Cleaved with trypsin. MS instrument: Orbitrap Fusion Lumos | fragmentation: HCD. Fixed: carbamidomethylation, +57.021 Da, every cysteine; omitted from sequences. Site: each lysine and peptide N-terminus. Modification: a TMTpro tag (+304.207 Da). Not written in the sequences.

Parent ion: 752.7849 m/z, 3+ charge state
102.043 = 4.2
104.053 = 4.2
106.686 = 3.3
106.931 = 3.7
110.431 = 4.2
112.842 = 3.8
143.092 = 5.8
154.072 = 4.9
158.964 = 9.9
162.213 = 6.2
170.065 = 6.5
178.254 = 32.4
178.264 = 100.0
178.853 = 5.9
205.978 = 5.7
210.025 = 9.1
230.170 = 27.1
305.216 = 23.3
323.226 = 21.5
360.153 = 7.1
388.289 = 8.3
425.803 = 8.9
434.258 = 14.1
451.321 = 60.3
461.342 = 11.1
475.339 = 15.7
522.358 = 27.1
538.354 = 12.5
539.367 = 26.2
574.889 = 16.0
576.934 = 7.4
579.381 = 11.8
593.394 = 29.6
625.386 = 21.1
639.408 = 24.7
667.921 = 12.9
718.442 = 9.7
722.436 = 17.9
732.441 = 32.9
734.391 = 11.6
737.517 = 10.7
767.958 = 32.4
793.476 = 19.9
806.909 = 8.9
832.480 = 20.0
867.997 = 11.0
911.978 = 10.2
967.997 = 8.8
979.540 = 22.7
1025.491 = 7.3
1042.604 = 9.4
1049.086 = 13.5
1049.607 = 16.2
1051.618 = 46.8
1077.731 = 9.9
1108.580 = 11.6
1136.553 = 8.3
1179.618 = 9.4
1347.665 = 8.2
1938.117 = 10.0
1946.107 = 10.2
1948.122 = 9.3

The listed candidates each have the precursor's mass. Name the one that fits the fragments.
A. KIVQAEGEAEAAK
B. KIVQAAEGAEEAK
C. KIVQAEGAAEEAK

A = KIVQAEGEAEAAK.

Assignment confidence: almost certain
Annotated peaks: 451.321 is y1 | 732.441 is b8(2+) | 767.958 is b9(2+) | 593.394 is y3 | 522.358 is y2 | 539.367 is b4(2+) | 639.408 is b6(2+) | 305.216 is intact tag | 979.540 is y7 | 832.480 is b10(2+) | 793.476 is y5 | 722.436 is y4 | 574.889 is b5(2+) | 475.339 is b3(2+) | 667.921 is b7(2+) | 1108.580 is y8 | 867.997 is b11(2+) | 737.517 is b1 | 1077.731 is b4 | 1179.618 is y9 | 425.803 is b2(2+)